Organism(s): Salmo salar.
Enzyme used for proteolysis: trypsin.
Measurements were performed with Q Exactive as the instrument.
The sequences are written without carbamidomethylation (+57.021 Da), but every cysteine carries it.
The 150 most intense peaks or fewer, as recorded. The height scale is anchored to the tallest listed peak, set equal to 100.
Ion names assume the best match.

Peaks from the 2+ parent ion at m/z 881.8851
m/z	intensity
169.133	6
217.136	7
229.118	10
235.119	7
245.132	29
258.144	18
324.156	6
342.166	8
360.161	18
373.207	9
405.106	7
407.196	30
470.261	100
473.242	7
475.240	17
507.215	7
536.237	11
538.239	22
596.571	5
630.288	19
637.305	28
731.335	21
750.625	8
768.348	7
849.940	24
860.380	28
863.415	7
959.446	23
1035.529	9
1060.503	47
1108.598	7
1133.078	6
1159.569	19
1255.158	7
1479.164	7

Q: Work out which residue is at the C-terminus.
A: Lysine, K.

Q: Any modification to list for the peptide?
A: No, nothing to report.

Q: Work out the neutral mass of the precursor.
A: Computed: 1761.756 Da. Method: (m/z − 1.00728) × 2.

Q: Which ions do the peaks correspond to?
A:
m/z 373.207: y3
m/z 470.261: y4
m/z 630.288: y5
m/z 731.335: y6
m/z 860.380: y7
m/z 959.446: y8
m/z 1060.503: y9
m/z 1159.569: y10
m/z 258.144: y2-H2O
m/z 229.118: internal EV
m/z 324.156: internal PPE
m/z 405.106: internal DCE

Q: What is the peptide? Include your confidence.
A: AGADCEVTVETCPPEK 99%

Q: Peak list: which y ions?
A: y3, y4, y5, y6, y7, y8, y9 and y10.